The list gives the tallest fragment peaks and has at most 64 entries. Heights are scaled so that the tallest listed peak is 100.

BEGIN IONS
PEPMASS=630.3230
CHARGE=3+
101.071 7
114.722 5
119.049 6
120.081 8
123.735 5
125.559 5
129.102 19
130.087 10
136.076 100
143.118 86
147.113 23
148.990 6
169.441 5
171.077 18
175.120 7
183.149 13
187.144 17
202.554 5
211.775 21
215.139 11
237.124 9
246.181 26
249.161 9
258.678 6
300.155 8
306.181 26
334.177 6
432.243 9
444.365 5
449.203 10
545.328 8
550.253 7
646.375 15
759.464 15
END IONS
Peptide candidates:
* (cam)-LYDTQTSTYITLADVK (prob. 0.70)
Neutral mass: 1887.947 Da
Fragment annotation: 101.071 imm(Q), 129.102 y1-H2O+, 130.087 y1-NH3+, 136.076 imm(Y), 143.118 a1+, 147.113 y1+, 187.144 internal IT-CO, 215.139 internal IT, 246.181 y2+, 300.155 internal LAD, 306.181 a2+, 334.177 b2+, 432.243 y4+, 449.203 b3+, 545.328 y5+, 550.253 b4+, 646.375 y6+, 759.464 y7+

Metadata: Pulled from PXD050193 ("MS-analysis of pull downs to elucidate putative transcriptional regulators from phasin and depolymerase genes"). Source organism: Cupriavidus necator H16. Sample details: strain: Re2058/pCB113 (derived from H16); material: promoter pull-down eluate from crude protein extract; medium: mineral salts medium with canola oil and urea; treatment: promoter DNA pull-down. The protease used was trypsin. Acquired on Q Exactive HF. Note that fragments of known charge are reported as if singly charged.